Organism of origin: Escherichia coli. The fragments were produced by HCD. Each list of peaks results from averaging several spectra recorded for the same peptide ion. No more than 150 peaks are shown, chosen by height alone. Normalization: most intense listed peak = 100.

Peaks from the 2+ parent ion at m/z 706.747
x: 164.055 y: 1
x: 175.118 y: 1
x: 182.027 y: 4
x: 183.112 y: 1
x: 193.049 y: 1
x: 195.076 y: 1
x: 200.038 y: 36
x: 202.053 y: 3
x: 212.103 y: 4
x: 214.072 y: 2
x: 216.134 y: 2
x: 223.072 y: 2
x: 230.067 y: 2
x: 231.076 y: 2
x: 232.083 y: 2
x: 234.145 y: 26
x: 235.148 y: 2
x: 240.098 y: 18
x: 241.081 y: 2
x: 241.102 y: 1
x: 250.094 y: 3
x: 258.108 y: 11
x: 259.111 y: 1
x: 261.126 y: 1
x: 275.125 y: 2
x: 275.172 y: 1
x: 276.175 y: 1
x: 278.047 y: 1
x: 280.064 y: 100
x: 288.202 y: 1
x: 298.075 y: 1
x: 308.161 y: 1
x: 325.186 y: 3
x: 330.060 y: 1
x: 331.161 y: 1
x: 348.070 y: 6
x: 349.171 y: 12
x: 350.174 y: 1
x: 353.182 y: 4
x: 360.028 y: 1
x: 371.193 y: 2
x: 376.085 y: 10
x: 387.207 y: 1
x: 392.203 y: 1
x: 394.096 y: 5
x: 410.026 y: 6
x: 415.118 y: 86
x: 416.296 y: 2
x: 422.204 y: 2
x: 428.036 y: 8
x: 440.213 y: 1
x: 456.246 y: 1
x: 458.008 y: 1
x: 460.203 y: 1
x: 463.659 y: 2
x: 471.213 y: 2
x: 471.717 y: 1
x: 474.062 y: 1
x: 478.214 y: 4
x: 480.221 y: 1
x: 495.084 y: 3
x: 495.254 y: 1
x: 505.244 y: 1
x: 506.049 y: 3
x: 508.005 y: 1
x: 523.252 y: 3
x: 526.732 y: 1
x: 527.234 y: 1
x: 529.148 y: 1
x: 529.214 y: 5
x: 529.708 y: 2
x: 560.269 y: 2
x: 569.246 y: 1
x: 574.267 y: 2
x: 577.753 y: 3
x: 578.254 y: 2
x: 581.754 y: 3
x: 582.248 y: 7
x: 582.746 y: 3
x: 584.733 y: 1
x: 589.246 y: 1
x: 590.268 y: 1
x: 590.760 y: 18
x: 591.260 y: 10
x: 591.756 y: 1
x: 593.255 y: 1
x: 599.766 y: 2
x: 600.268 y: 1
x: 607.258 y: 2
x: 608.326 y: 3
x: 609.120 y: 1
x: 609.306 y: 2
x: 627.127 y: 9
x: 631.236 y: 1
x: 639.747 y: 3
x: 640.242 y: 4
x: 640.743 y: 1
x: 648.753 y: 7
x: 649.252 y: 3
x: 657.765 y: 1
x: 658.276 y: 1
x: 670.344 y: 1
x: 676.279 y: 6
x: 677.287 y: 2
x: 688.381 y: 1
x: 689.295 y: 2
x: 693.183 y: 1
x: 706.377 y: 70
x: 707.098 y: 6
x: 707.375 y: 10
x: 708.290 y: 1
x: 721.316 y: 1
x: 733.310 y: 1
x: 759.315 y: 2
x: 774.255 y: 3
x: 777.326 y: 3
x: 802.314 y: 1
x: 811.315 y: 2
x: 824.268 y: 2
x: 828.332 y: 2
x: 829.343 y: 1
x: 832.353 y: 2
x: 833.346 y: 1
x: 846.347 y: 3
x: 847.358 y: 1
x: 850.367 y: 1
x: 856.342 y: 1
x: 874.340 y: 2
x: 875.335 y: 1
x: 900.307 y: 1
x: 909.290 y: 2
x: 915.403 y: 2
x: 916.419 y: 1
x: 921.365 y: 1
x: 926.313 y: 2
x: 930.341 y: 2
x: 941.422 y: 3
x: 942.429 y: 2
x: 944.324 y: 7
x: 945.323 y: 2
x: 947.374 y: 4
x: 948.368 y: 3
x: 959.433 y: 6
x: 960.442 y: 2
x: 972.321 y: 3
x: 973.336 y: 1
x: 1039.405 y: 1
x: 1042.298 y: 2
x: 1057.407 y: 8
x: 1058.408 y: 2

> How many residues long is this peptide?
11 residues in total.

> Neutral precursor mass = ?
Evaluating 2 × (m/z − 1.00728) gives 1411.479 Da.

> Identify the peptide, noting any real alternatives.
EQLS(ph)TS(ph)EEN(deam)SK
Estimated confidence: 0.95

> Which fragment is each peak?
216.134	y2-H2O
234.145	y2
235.148	y2 M+1
240.098	b2-H2O
241.081	b2-NH3
241.102	b2-H2O M+1
258.108	b2
259.111	b2 M+1
331.161	y3-H2O
349.171	y3
350.174	y3 M+1
353.182	b3-H2O
371.193	b3
440.213	b4-H3PO4
460.203	y4-H2O
478.214	y4
589.246	y5-H2O
607.258	y5
676.279	y6-H3PO4
677.287	y6-H3PO4 M+1
774.255	y6
777.326	y7-H3PO4
944.324	y8-H3PO4
945.323	y8-H3PO4 M+1
1042.298	y8
1057.407	y9-H3PO4
1058.408	y9-H3PO4 M+1

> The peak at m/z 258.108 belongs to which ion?
Ion b2 is the peak at m/z 258.108: the first 2 residues (EQ), charge 1+.

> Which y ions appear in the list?
y2, y3, y4, y5, y6 and y8.

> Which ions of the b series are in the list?
b2 and b3.